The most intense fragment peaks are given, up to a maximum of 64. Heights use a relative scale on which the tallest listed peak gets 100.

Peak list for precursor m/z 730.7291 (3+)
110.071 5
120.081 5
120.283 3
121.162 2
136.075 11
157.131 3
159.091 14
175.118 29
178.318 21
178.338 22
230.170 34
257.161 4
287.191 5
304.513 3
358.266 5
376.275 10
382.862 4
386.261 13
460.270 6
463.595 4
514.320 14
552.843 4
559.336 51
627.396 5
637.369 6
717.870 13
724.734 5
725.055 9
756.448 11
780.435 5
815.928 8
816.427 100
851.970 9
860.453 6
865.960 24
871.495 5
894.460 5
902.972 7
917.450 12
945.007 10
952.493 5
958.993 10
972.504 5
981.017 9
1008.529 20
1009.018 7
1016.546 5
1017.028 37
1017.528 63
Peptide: [TMT6plex]-GVQLEC[Carbamidomethyl]K[TMT6plex]GEGDVWVR [secure]
Precursor mass error: -0.6 ppm | Bonds covered: 10 of 14 | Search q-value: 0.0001 | From protein: Mothers against decapentaplegic homolog 4 (SMAD4, Q13485) | Taxon: Homo sapiens
Annotated peaks:
110.071 5 ?
120.081 5 ?
120.283 3 ?
121.162 2 ?
136.075 11 ?
157.131 3 ?
159.091 14 W immonium
175.118 29 y1
178.318 21 ?
178.338 22 ?
230.170 34 cleaved tag
257.161 4 y2-17
287.191 5 b1
304.513 3 ?
358.266 5 a2
376.275 10 ?
382.862 4 ?
386.261 13 b2
460.270 6 y3
463.595 4 ?
514.320 14 b3
552.843 4 ?
559.336 51 y4
627.396 5 b4
637.369 6 b7^2
717.870 13 y10^2
724.734 5 prec-18^3
725.055 9 prec-17^3
756.448 11 b5
780.435 5 ?
815.928 8 ?
816.427 100 b11^2
851.970 9 ?
860.453 6 ?
865.960 24 b12^2
871.495 5 ?
894.460 5 y13-17^2
902.972 7 y13^2
917.450 12 y8
945.007 10 ?
952.493 5 y14^2
958.993 10 b13^2
972.504 5 ?
981.017 9 ?
1008.529 20 b14^2
1009.018 7 ?
1016.546 5 ?
1017.028 37 ?
1017.528 63 ?

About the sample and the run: Organism: Homo sapiens. The sample: material: cultured cells. The protein sample was treated with trypsin for digestion. The instrument in this experiment was Orbitrap Fusion Lumos; ions were fragmented by HCD.